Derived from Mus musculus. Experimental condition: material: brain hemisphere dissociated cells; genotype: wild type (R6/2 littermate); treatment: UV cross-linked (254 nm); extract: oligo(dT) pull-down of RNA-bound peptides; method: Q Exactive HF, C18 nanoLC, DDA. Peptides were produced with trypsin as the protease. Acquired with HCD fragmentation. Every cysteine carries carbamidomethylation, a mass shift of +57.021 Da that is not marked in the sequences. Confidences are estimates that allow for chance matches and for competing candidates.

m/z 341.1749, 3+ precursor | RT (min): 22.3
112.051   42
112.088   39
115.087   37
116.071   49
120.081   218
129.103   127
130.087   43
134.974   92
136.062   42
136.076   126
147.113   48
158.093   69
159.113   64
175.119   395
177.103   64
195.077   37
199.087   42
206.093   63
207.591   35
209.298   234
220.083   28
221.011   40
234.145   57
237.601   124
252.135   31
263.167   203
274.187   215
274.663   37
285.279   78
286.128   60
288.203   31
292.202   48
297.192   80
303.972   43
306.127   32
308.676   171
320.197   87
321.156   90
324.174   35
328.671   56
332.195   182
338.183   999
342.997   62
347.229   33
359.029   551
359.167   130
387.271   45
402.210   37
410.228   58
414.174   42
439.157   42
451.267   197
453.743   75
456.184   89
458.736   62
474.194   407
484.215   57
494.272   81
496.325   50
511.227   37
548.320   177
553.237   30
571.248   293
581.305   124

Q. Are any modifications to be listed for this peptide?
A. No modifications to list.

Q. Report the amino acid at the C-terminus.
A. Residue: arginine (R).

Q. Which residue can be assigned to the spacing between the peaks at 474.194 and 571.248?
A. The observed gap, 97.054, agrees with the residue mass of proline (P), 97.053.

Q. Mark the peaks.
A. 175.119 y1 +R; 338.183 y2 +Y; 451.267 y3 +L; 548.320 y4 +P; 274.663 y4++; 410.228 y6++ +RD; 453.743 y7++ +S; 359.167 b3 +DSR; 474.194 b4 +D; 237.601 b4++; 571.248 b5 +P; 286.128 b5++; 158.093 y1-NH3; 321.156 y2-NH3; 456.184 b4-H2O; 553.237 b5-H2O; 112.088 imm. R-NH3; 136.076 imm. Y

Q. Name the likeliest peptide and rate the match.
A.
#1 DSRDPLYR, near certain

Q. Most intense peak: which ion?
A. Ion: y2. m/z: 338.183. Corresponds to the last 2 residues (YR), charge 1+.